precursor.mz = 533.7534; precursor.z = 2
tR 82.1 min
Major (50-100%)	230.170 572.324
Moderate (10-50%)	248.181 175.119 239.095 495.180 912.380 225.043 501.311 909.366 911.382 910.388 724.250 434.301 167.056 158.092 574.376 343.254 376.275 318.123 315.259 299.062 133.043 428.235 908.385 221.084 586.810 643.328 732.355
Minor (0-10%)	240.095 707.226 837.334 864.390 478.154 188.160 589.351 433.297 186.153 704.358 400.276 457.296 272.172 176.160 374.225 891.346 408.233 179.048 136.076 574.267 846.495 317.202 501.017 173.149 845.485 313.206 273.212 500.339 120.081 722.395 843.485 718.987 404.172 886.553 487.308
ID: [TMT6plex]-IGGDC[Carbamidomethyl]C[Carbamidomethyl]R (secure)
Calculated monoisotopic mass: 1065.4898 Da
Error: +2.3 ppm
Share of listed intensity explained: 41%
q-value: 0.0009
Organism: Homo sapiens
Peak labels:
- 133.043: Imm-C(cam)
- 158.092: y1-NH3
- 175.119: y1
- 230.170: whole tag
- 315.259: a1
- 318.123: y2-NH3
- 343.254: b1
- 400.276: b2
- 457.296: b3
- 478.154: y3-NH3
- 495.180: y3
- 572.324: b4
- 704.358: a5
- 707.226: y6-NH3
- 724.250: y6
- 732.355: b5

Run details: Source species: Homo sapiens. The sample: material: lung tissue; clinical group: never-smoker lung adenocarcinoma without EGFR or ALK alteration; extract: tryptic peptides, high-pH reversed-phase fraction, global proteome; fraction: 8. Digest: trypsin. Note that the data were acquired on Q Exactive with HCD fragmentation.